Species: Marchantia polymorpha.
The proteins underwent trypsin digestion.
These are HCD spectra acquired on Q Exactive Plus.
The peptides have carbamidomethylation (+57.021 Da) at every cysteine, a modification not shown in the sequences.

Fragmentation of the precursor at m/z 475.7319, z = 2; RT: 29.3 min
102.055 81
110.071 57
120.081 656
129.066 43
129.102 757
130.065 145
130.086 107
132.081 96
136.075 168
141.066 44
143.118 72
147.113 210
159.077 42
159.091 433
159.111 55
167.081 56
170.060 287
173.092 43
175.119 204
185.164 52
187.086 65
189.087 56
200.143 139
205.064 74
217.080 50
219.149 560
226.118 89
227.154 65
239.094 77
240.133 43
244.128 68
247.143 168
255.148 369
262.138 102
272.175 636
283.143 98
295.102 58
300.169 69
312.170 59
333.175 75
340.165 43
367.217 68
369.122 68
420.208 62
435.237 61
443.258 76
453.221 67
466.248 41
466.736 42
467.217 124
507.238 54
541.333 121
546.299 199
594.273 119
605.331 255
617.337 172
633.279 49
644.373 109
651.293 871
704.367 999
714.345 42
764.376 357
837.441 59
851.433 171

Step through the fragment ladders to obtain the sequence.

The precursor ion (m/z 475.7319, charge 2+) has a neutral mass of 949.449 Da.

The y-ion series, read from the C-terminus, with a start of 19.018 (water plus a proton):
y1 147.113: +128.095 = K
y2 262.138: +115.025 = D
y3 333.175: +71.037 = A
y4 420.208: +87.033 = S
y5 507.238: +87.030 = S
y6 594.273: +87.035 = S
y7 651.293: +57.020 = G
y8 764.376: +113.083 = L/I
From the last y ion to the intact peptide (MH+): 186.08 = W

Sequence matched: WLGSSSADK (theoretical mass 949.451 Da). These steps cannot tell L from I.

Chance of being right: 85%
Other candidates: WIGSSSADK 15%
Annotation, taking the likeliest candidate:
  651.293 y7
  129.102 y1-H2O
  272.175 a2
  159.091 imm. W
  764.376 y8
  147.113 y1
  467.217 precursor-NH3 2+
  594.273 y6
  130.086 y1-NH3
  262.138 y2
  333.175 y3
  300.169 b2
  244.128 y2-H2O
  420.208 y4
  507.238 y5
  633.279 y7-H2O